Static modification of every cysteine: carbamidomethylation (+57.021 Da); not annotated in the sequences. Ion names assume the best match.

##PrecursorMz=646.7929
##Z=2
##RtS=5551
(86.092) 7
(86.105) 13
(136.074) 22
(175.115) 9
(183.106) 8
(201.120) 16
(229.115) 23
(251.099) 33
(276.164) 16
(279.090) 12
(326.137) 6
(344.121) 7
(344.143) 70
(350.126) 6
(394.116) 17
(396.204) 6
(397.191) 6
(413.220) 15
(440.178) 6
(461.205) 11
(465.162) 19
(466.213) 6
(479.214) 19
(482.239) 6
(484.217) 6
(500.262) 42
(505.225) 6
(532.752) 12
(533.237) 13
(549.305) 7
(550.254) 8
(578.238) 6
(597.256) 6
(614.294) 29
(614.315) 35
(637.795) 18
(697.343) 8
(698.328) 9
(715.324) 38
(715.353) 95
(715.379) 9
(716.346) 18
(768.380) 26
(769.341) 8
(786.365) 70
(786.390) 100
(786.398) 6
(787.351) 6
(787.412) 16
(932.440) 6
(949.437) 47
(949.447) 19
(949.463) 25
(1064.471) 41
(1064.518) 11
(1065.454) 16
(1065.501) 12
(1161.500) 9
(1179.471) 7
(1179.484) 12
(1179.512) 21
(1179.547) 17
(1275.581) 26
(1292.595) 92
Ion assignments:
ion	m/z
y1	175.115
y2	276.164
y3	413.220
y4	500.262
y5	614.294
y6	715.353
y7	786.390
y8	949.447
y9	1064.471
y10	1179.512
b2	229.115
b3	344.143
b5	578.238
y3-NH3	396.204
y4-H2O	482.239
y6-H2O	697.343
y6-NH3	698.328
y7-H2O	768.380
y7-NH3	769.341
y8-NH3	932.440
y8-H2O++	466.213
y10-H2O	1161.500
b3-H2O	326.137
a2	201.120
precursor-H2O++	637.795
internal DDYA	465.162
imm Y	136.074
Peptide: LDDYATNSHTR, 99%
Formula: C53H81N17O21 | Mass error: -6.2 ppm | Explained intensity: 49% | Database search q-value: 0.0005 | Source protein: Cytotoxin associated protein A (cagA, Q14U69) | Position in protein: 1124-1134 | Taxon: Helicobacter pylori

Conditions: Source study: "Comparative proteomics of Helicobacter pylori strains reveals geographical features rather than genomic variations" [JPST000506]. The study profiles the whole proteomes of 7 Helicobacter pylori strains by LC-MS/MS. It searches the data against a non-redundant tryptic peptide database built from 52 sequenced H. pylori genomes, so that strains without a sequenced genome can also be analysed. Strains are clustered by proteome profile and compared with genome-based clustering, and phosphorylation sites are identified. Experimental condition: organism: Helicobacter pylori. The protease used was trypsin.